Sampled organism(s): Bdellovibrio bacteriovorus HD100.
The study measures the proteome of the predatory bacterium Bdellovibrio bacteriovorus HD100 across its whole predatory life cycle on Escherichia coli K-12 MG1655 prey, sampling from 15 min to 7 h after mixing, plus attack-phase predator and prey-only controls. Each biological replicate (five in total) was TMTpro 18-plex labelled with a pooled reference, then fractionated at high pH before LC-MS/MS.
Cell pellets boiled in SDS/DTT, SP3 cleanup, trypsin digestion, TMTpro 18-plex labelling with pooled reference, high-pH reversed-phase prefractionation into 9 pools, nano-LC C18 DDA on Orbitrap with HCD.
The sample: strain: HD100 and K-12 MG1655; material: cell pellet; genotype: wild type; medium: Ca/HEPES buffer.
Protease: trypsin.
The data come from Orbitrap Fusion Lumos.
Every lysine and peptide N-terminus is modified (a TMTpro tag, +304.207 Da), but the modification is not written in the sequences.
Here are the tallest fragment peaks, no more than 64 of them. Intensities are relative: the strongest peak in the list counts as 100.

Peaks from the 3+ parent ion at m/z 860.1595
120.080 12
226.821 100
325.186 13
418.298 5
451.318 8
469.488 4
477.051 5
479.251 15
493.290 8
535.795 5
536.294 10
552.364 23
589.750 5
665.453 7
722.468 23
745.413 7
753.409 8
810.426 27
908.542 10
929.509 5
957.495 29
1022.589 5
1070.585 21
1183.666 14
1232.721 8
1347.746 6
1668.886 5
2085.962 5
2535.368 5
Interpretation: STPYGFLIYPLNWGITK - 99%
PTMs: only the fixed ones
Calculated mass: 2577.4492 Da
Precursor mass error: +2.9 ppm
Matched intensity: 54%
Bonds covered: 13 of 16
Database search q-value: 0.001
Organism: Bdellovibrio bacteriovorus
Observed mass: 2577.457 Da
Residues the ladder does not order: S1-T2, P3-Y4, P10-L11
Fragment assignments:
120.080 immonium F
325.186 int PLN
451.318 y1
493.290 b2
552.364 y2
665.453 y3
722.468 y4
753.409 b4
810.426 b5
908.542 y5
957.495 b6
1022.589 y6
1070.585 b7
1183.666 b8
1232.721 y8